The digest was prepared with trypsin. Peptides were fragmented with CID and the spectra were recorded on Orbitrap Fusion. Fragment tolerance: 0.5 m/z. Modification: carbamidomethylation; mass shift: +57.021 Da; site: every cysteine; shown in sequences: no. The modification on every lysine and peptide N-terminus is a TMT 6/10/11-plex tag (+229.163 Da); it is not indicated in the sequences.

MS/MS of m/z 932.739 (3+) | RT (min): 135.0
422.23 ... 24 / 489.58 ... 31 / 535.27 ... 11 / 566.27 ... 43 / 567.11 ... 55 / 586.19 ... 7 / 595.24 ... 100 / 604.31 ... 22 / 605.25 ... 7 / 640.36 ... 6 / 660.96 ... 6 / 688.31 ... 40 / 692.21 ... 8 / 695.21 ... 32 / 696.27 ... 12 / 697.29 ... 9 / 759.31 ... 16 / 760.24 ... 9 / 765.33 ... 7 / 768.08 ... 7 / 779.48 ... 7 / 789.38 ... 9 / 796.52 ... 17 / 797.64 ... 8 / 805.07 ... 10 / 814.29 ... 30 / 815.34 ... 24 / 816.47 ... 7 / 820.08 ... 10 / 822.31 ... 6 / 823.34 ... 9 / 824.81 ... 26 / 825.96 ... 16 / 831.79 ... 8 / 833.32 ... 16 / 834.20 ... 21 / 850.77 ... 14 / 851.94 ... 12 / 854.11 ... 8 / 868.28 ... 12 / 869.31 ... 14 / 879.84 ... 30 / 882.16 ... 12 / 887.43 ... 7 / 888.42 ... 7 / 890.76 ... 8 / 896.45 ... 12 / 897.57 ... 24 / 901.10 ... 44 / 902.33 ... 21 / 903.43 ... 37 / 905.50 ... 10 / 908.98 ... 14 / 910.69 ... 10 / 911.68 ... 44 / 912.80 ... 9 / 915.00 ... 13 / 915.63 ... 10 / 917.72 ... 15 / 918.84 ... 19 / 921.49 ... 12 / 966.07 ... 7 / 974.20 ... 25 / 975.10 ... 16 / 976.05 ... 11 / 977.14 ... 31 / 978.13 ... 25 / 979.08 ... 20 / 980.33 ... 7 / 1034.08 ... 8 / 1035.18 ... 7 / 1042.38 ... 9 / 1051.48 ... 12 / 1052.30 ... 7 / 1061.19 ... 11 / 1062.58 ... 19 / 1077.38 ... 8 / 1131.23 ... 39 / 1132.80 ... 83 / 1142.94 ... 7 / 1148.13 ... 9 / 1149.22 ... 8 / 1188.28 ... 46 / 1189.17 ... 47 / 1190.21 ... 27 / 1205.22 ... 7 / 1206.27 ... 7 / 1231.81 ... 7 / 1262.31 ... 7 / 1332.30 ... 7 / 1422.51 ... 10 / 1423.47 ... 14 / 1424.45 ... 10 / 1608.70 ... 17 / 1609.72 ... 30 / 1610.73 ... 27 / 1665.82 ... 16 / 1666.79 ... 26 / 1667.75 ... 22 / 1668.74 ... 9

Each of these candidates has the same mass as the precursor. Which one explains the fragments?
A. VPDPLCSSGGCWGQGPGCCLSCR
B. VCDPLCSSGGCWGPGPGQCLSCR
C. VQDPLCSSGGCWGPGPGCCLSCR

(B)
Matches among the b and y ions: 6 for A, 26 for B and 4 for C.

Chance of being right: 0.99
Matched peaks: 422.23 y(3) +SCR, 535.27 y(4) +L, 695.21 y(5) +C, 823.34 y(6) +Q, 977.14 y(8) +PG, 1034.08 y(9) +G, 1131.23 y(10) +P, 566.27 y(10)²⁺, 1188.28 y(11) +G, 595.24 y(11)²⁺, 824.81 y(15)²⁺, 868.28 y(16)²⁺ +S, 911.68 y(17)²⁺ +S, 604.31 b(3) +VCD, 814.29 b(5) +PL, 974.20 b(6) +C, 1061.19 b(7) +S, 1205.22 b(9) +SG, 1262.31 b(10) +G, 1422.51 b(11) +C, 1608.70 b(12) +W, 833.32 b(13)²⁺ +G, 882.16 b(14)²⁺ +P, 910.69 b(15)²⁺ +G, 1051.48 b(18)²⁺ +PGQ, 901.10 b(15)-H2O²⁺, 1042.38 b(18)-H2O²⁺, 805.07 b(12)²⁺ or y(6)-H2O, 605.25 b(3) iso1, 696.27 y(5) iso1, 975.10 b(6) iso1, 1035.18 y(9) iso1